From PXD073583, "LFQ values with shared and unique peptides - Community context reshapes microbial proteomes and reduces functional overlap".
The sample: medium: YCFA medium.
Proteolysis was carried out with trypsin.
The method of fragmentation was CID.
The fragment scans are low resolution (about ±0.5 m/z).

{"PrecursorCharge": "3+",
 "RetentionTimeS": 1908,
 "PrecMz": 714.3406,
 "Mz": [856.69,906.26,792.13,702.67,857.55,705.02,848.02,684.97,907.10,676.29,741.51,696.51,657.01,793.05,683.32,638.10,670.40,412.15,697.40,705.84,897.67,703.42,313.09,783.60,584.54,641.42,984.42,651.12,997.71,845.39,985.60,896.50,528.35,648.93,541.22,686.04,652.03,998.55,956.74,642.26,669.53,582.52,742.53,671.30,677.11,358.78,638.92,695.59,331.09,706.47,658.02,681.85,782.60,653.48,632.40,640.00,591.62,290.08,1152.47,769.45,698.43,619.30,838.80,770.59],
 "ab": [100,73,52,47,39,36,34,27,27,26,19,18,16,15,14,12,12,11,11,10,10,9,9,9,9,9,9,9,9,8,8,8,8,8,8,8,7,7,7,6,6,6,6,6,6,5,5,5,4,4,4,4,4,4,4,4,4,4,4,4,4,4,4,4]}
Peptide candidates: {"DGGTVETISNHGKEPISEDR": "99%"}
Elemental formula: C87H141N27O36
Calculated mass: 2140.0033 Da
Precursor error: -1.5 ppm
Matched intensity: 43%
From protein: Putative multiple sugar transport system ATP-binding protein (SAMN02745229_00830, A0A1M5V1Z8)
Location: 216-235
Organism: Butyrivibrio fibrisolvens
Residues the ladder does not order: D1-G3, H11-K13, I16-E18
Ion assignments: 856.69 -> y(15)^2, 906.26 -> y(16)^2, 792.13 -> y(14)^2, 684.97 -> y(12)^2, 741.51 -> y(13)^2, 638.10 -> y(17)^3, 412.15 -> b(5)-18, 313.09 -> b(4)-18, 584.54 -> y(10)^2, 641.42 -> y(11)^2, 984.42 -> b(19)^2, 845.39 -> y(7), 648.93 -> b(13)^2, 541.22 -> b(6)-18, 956.74 -> y(17)^2, 358.78 -> y(6)^2, 331.09 -> b(4), 290.08 -> y(2), 619.30 -> y(5)